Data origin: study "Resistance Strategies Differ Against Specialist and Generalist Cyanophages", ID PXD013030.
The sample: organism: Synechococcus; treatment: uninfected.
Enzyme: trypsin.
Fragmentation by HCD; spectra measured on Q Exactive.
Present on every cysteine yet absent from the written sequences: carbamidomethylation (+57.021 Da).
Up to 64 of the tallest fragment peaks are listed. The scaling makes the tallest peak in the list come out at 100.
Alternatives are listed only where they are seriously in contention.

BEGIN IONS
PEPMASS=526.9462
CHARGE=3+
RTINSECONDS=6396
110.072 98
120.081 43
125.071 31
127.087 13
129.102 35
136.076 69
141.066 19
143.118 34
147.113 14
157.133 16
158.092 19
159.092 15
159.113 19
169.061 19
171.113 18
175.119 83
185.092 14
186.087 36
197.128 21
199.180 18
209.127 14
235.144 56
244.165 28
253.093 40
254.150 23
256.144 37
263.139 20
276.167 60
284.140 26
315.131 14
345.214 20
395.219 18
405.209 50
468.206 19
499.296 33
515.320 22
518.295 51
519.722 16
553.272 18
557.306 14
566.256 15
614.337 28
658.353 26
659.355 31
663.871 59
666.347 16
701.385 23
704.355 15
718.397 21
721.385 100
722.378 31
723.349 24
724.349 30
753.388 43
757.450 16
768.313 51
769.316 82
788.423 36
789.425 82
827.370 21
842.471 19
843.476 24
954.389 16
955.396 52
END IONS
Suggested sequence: HDVTEPIRLEVDR, 90%
Mods: none | Calculated mass: 1577.8162 Da | Precursor mass error: +0.4 ppm | Bonds covered: 5 of 12 | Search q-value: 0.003 | Order not shown by the fragments: T4-E5, P6-D12
Fragment ions: [(175.119, "y(1)"), (499.296, "y(8)^2+"), (614.337, "y(10)^2+"), (663.871, "y(11)^2+"), (721.385, "y(12)^2+"), (253.093, "b(2)"), (158.092, "y(1)-17"), (110.072, "immonium H")]